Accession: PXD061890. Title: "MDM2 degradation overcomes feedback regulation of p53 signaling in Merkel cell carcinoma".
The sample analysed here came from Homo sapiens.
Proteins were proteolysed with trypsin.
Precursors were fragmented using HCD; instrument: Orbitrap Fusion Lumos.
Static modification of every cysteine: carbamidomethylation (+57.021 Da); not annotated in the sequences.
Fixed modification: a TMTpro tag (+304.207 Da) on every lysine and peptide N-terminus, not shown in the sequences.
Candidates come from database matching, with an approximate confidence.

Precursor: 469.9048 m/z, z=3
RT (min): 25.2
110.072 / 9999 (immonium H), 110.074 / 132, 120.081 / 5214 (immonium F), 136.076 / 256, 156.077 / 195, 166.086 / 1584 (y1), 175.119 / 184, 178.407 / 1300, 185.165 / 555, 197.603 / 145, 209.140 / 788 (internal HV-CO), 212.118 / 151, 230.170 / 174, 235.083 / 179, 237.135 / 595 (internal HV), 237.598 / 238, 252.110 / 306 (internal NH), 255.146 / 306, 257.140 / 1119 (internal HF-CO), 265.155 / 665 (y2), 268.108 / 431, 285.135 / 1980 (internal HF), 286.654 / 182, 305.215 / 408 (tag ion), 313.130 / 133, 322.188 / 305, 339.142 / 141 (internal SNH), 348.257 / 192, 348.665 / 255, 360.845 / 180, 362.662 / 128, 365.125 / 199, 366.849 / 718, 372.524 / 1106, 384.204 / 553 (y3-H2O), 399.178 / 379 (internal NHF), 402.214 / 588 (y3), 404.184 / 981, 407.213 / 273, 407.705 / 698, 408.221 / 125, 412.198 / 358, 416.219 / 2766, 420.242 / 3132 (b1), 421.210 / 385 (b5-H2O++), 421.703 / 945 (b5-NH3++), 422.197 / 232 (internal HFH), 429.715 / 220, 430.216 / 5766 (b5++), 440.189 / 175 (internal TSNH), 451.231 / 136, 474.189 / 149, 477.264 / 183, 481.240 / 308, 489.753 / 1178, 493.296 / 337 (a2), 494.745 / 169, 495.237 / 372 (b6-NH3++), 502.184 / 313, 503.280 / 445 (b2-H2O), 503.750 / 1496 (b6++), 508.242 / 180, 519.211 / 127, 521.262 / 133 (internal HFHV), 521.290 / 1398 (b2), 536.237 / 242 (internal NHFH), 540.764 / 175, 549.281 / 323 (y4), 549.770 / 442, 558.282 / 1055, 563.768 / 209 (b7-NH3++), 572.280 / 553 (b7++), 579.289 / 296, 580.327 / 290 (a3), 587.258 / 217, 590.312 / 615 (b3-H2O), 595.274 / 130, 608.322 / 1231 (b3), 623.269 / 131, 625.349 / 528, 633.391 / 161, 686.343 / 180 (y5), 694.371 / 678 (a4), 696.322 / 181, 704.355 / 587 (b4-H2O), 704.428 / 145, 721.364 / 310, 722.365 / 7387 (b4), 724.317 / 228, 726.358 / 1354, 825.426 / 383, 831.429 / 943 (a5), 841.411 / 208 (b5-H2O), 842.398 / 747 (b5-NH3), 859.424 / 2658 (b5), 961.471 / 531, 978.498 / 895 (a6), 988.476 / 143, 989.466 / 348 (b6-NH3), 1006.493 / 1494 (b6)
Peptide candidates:
1. DTSNHFHVF [0.99]
Precursor error: +1.6 ppm | Backbone bonds with an ion: 8 of 8 | From protein: Nucleolysin TIAR (TIAL1, Q01085) | Location: 92-100 | Observed mass: 1406.693 Da | Cleavage: one end was not made by the enzyme